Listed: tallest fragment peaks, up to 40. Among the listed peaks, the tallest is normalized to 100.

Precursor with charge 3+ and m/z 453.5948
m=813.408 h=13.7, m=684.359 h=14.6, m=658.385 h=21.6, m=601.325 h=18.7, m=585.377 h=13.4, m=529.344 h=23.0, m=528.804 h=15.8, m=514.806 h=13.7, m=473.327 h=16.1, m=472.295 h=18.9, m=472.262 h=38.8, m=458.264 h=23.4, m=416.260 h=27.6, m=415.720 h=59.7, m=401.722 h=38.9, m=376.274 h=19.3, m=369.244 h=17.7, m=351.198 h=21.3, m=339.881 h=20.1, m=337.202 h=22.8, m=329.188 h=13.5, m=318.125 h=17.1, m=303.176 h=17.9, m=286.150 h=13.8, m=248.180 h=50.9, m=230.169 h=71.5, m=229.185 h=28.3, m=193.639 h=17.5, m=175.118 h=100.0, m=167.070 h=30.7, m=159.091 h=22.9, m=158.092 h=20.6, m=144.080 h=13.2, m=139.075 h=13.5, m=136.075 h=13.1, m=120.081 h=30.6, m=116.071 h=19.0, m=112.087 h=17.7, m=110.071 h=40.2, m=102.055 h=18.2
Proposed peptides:
* [TMT6plex]-RWEELLQR: confident
Chemical formula: C58[13C]4H100N17[15N]O16
Calculated monoisotopic mass: 1357.7669 Da
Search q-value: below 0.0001
Source protein: 1-phosphatidylinositol 4,5-bisphosphate phosphodiesterase beta-2 (Plcb2, A3KGF7)
Position in protein: 920-927
Fragment assignments:
175.118 → y1
303.176 → y2
416.260 → y3
529.344 → y4
658.385 → y5
193.639 → b1++
351.198 → b3++
415.720 → b4++
472.262 → b5++
528.804 → b6++
158.092 → y1-NH3
286.150 → y2-NH3
684.359 → b3-NH3
813.408 → b4-NH3
102.055 → immonium E
112.087 → immonium R-NH3
159.091 → immonium W
230.169 → cleaved tag

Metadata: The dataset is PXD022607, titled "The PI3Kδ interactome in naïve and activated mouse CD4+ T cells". Species of origin: Mus musculus. Sample conditions: material: CD4+ T cell blasts; extract: streptavidin affinity purification; mixed: p110δ-AviTag vs control pull-down, unstimulated vs TCR-stimulated. Digestion was done with trypsin. Fragmentation by HCD; spectra measured on Q Exactive Plus.